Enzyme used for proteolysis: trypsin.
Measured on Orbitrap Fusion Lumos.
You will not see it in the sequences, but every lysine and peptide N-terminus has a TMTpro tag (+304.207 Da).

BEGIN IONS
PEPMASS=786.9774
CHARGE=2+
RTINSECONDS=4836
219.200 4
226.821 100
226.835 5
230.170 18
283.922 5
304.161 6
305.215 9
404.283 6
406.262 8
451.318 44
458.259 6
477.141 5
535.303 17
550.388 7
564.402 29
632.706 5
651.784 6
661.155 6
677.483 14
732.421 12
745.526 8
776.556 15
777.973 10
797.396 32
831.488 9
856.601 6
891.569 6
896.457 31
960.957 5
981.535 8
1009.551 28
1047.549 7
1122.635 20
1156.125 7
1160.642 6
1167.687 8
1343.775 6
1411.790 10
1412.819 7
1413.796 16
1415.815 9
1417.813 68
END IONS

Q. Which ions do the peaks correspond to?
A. 451.32 = y1, 797.40 = b4, 896.46 = b5, 564.40 = y2, 1009.55 = b6, 1122.64 = b7, 535.30 = b2, 776.56 = y4, 677.48 = y3, 777.97 = precursor-H2O²⁺, 305.22 = cleaved tag, 406.26 = b1, 1167.69 = y7, 891.57 = y5

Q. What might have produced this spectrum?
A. TEFDVILK [0.99]

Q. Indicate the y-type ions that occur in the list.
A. y1, y2, y3, y4, y5 and y7.

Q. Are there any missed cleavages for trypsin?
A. The peptide contains none.

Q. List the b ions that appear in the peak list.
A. b1, b2, b4, b5, b6 and b7.